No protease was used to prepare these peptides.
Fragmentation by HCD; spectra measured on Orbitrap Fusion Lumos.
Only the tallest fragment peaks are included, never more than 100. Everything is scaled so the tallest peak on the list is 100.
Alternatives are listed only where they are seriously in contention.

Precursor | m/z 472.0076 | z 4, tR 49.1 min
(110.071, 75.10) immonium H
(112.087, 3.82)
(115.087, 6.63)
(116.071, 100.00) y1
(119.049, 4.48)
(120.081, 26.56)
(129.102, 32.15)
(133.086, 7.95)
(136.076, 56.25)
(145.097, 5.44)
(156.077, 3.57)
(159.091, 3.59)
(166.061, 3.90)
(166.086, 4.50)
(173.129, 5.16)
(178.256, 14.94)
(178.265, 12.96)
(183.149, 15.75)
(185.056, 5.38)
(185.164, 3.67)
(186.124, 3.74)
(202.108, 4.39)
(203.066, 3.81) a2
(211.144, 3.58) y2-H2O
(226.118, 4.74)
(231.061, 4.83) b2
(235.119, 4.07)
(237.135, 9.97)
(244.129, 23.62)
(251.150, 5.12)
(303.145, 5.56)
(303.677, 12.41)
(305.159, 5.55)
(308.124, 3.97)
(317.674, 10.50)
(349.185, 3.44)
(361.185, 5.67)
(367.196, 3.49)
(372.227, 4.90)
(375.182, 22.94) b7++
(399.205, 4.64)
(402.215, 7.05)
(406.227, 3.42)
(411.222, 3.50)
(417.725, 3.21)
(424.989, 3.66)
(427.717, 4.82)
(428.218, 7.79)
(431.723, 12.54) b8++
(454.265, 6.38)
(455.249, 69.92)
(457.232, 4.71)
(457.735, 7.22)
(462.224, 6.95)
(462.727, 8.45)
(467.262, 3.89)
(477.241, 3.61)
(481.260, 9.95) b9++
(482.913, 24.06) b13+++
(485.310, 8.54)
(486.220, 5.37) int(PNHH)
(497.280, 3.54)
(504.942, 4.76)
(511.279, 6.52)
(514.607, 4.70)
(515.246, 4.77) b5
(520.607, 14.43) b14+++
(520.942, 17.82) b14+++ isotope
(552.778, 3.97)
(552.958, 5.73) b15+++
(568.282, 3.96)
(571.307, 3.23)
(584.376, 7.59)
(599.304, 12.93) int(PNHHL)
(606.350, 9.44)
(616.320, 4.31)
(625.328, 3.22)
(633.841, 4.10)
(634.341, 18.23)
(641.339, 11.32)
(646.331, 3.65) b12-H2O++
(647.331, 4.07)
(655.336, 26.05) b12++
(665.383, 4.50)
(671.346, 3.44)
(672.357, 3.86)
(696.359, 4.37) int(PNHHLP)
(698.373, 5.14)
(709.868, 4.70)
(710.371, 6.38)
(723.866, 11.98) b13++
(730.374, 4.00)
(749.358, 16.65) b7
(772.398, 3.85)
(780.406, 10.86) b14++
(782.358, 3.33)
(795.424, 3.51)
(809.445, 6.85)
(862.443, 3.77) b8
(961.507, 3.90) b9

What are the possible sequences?
DDGKVPHIVPNHHLPLP, 99%

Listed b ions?
b2, b5, b7, b8, b9, b12, b13, b14 and b15.